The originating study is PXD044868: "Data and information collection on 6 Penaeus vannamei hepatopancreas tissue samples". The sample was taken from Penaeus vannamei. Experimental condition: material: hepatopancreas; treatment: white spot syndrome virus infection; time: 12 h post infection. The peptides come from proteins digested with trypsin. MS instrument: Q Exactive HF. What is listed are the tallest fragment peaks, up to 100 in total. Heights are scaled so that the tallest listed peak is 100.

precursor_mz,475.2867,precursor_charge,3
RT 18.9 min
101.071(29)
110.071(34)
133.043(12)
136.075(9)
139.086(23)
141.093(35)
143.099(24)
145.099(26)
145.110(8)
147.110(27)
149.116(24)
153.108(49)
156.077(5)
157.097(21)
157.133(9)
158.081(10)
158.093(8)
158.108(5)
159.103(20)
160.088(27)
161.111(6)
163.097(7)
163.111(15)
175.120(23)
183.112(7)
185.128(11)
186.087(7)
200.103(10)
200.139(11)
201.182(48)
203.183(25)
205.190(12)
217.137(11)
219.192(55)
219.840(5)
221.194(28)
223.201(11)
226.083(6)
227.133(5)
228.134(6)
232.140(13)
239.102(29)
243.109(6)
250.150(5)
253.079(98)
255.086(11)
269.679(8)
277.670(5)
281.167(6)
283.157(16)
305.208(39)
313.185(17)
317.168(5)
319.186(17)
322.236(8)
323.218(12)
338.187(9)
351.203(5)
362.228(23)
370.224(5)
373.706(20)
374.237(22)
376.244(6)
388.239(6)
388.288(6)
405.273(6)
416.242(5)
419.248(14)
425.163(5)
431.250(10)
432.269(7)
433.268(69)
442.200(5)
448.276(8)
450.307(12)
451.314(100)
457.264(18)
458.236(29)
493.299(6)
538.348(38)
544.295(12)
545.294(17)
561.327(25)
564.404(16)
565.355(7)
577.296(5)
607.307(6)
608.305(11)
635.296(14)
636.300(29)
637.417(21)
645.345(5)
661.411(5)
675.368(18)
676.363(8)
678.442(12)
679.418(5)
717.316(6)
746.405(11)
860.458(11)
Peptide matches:
1. (itraq8)-QQNANLK(itraq8) [99%]
Modified residues: an iTRAQ 8-plex tag on the N-terminus and an iTRAQ 8-plex tag on K7
Chemical formula: C47[13C]14H106N18[15N]2O18
Mass error: -1.5 ppm
Matched intensity: 21%
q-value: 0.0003
Measured neutral mass: 1422.838 Da
Marked peaks: y1 (451.314), y2 (564.404), y3 (678.442), y5++ (432.269), b1 (433.268), b2 (561.327), b3 (675.368), b4 (746.405), b5 (860.458), y3-NH3 (661.411), b2-NH3 (544.295), a1 (405.273), immonium Q (101.071), tag ion (305.208)